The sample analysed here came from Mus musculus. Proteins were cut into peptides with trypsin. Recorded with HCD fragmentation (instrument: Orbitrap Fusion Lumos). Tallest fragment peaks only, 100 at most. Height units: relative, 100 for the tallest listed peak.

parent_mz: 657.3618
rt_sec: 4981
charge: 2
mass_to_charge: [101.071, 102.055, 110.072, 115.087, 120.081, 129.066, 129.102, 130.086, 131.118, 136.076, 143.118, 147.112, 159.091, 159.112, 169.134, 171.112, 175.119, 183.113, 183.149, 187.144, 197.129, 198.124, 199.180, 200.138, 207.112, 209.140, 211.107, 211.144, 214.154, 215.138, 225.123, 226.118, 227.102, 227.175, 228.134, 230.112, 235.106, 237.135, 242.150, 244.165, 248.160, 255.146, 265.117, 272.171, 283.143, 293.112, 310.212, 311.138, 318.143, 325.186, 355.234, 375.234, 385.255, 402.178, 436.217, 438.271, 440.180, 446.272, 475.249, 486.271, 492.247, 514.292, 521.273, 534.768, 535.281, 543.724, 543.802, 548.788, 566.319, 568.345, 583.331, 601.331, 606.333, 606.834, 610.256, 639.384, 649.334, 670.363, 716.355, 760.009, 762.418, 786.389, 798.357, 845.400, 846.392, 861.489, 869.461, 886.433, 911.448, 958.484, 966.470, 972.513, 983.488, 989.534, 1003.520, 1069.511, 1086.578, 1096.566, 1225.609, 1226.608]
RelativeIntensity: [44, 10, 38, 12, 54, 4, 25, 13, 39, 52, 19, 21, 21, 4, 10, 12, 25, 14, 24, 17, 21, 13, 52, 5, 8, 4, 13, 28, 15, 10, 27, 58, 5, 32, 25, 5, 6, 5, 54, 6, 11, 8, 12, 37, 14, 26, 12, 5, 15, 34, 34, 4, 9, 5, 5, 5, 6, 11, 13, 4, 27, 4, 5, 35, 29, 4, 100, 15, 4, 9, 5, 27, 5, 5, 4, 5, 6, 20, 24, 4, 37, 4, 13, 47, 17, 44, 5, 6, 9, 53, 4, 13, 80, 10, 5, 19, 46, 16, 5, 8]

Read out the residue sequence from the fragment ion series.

The precursor ion (m/z 657.3618, charge 2+) has a neutral mass of 1312.709 Da.

For the y series, read from the C-terminus and start from water plus a proton (19.018):
y1 147.112: +128.094 = K
y2 248.160: +101.048 = T
y4 521.273: +273.113 = a gap, perhaps C(+57.02) + L/I, or S + W
y5 649.334: +128.061 = Q
y6 762.418: +113.084 = L/I
y7 861.489: +99.071 = V
y8 989.534: +128.045 = Q
y9 1086.578: +97.044 = P
Gap between the last y ion and the whole peptide (MH+): 227.14 = a gap, perhaps A + R, or L/I + N, or Q + V

b series read N-terminus first; origin at a proton (1.007):
b2 228.134: +227.127 = a gap, perhaps A + R, or L/I + N, or Q + V
b3 325.186: +97.052 = P

These singly charged ions give only part of the sequence: {227.127}PQVLQ{273.113}TK. Read L as L or I.

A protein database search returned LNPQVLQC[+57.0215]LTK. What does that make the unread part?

Gap 227.127 -> LN (227.127)
Gap 273.113 -> C[+57.0215]L (273.115)
The peptide's calculated mass is 1312.717 Da.

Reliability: 99%
Fragment assignments:
101.071	immonium Q
129.102	y1-H2O
130.086	y1-NH3
147.112	y1
200.138	a2
211.107	b2-NH3
228.134	b2
248.160	y2
325.186	b3
402.178	internal LQC[+57.0215]
436.217	b4-NH3
438.271	internal PQVL
486.271	y8-H2O^2
521.273	y4
535.281	b5-NH3
543.802	y9^2
649.334	y5
762.418	y6
861.489	y7
972.513	y8-NH3
989.534	y8
1086.578	y9